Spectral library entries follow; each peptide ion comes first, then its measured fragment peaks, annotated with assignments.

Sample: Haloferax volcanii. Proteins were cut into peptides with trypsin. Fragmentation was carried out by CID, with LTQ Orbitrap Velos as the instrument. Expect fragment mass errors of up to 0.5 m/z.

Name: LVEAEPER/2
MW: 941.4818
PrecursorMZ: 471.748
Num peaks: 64
175.13 2 y1
185.16 13 a2
201.10 2
213.12 17 b2
261.21 3
312.13 2
339.22 2
342.22 5 b3
356.56 4
358.00 5
360.22 2
365.57 3
371.56 3
372.40 2
385.36 2
391.30 9
396.11 2
399.34 4
401.26 15 y3
407.31 3
411.23 2
412.27 2
413.29 6 b4
414.28 3
415.22 3
419.19 2
420.14 2
425.35 2
426.36 3
427.35 4
428.27 3
435.28 5
436.29 4
441.39 2
442.45 2
443.31 4
444.40 6
448.45 3
449.41 3
450.43 2
453.10 27
454.05 23
455.04 9
456.44 4
457.40 3
459.51 3
460.39 3
462.52 100 parent-18^2
463.30 13
521.31 3
527.29 2
529.31 6
530.30 9 y4
542.27 7 b5
566.32 3
587.36 2
601.31 16 y5
665.36 3
715.41 3
725.36 2
730.37 75 y6
731.30 5 y6+i
742.40 7
744.43 4
How sure: near certain

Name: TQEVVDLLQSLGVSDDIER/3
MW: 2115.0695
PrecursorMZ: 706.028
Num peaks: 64
532.28 10 y4
538.89 9
539.60 13
548.50 23
557.50 28 b10^2 or b5
576.70 9
605.02 63 b11-18^2
613.80 11
633.54 9
642.55 36 b12^2
647.39 38 y5
648.38 12 y5+i
655.80 11
659.43 10
661.42 12
670.36 10
671.33 11
672.35 14 b6
675.48 10
676.62 10
678.23 13
683.15 9
684.21 14
685.20 9
687.56 40
688.46 60
689.45 18
690.45 10
691.75 49 b13^2
692.45 23
694.06 35
694.93 12
696.61 33
697.49 11
727.39 9
734.41 64 y6
735.57 52
785.56 14 b7
808.40 19
809.19 20
833.47 22 y7
836.21 11
836.95 9
858.56 9
865.10 18
872.75 13
873.94 63
874.70 36
879.72 11 y16^2
890.51 100 y8
891.48 35 y8+i
897.45 11
898.57 24 b8
899.59 10 b8+i
907.35 12
922.63 15
927.20 15
935.25 15
944.29 9 y17^2
971.40 10
977.08 14
1095.60 15 b10-18
1096.72 9 b10-18+i
1113.67 10 b10
How sure: near certain

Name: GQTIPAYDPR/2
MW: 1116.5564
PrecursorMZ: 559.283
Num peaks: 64
186.08 1
269.08 7 b3-18
270.14 1
272.13 16 y2
287.07 5 b3
337.23 2
354.20 5
355.23 1
356.22 1
359.43 2
365.17 1
372.09 3
381.16 1
382.18 29 b4-18
383.14 2
387.18 2 y3
391.84 2
399.35 1
400.20 15 b4
416.21 1
427.27 2
443.09 1
444.30 1
447.19 2
457.68 3
466.02 2
466.78 4 y8^2
469.30 1
474.17 1
489.32 2
497.35 1
501.02 1
509.45 1
514.21 3
515.30 3
516.38 1
522.37 2
523.36 3
527.55 1
528.53 2
529.47 1
530.51 1
531.50 1
532.81 1
536.55 2
537.81 2
540.44 7
541.47 19
542.23 4
544.41 2
546.96 2
549.15 3
550.24 34
617.36 1
718.34 100 y6
719.35 4 y6+i
731.33 3 b7
782.45 1
828.38 9 b8-18
829.42 2
831.41 5 y7
845.52 1
846.38 10 b8
932.53 7 y8
How sure: near certain

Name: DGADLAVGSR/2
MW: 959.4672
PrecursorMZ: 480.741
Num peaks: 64
173.02 8 b2
175.15 4 y1
199.14 4
244.04 14 b3
262.14 10 y2
319.17 86 y3
341.04 3 b4-18
346.17 5
347.23 3
357.29 3
359.09 27 b4
376.24 3
380.51 2
393.54 4
394.52 10
417.40 4
418.26 75 y4
426.25 8
428.28 4
434.30 3
436.22 4
437.01 3
443.17 3
444.22 14 a5
450.27 3
452.21 5
453.51 5
454.20 20 b5-18
458.43 5
462.45 22
463.29 11
465.55 3
470.60 7
471.56 67 parent-18^2
472.20 47
489.29 100 y5
490.28 2 y5+i
511.33 3
516.38 5
517.30 4
518.34 3
524.37 3
525.23 14 b6-18
527.26 3
542.46 4
543.26 56 b6
583.43 3
584.41 3 y6-18
602.36 40 y6
612.54 3
613.40 4
614.32 5 a7
620.31 5
624.32 13 b7-18
642.30 61 b7
672.41 2
673.33 2
674.46 3
681.36 3 b8-18
698.69 3
699.35 9 b8
717.39 61 y7
786.38 6 b9
788.47 7 y8
How sure: near certain